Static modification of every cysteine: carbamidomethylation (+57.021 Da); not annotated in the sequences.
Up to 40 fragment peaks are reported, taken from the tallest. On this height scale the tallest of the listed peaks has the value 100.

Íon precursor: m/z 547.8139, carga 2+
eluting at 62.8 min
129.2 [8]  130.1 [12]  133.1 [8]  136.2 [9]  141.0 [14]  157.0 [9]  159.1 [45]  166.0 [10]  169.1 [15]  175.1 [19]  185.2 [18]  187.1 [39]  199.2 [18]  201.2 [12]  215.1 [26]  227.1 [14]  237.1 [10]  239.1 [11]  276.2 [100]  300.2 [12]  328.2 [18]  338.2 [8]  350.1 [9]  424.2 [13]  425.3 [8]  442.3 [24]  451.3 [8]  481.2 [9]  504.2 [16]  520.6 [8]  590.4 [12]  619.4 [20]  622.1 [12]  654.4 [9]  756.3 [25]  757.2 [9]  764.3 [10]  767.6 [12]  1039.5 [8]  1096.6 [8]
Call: VDILIVHTAN, 0.99
Calculated monoisotopic mass: 1093.6132 Da | Share of listed intensity explained: 23% | Backbone bonds with an ion: 5 of 9 | Protein's organism: Mycolicibacterium smegmatis | Order not fixed by the main ion series: V1-D2, I5-V6, H7-A9
Peaks accounted for:
* 187.1 = a2
* 215.1 = b2
* 442.3 = y4
* 328.2 = b3
* 767.6 = y7
* 300.2 = a3
* 654.4 = y6
* 133.1 = y1

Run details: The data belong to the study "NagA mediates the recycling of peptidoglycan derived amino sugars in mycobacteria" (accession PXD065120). Species sampled: Mycolicibacterium smegmatis. Digested with trypsin. Which instrument? Orbitrap Fusion. The fragment scans are low resolution (about ±0.5 m/z).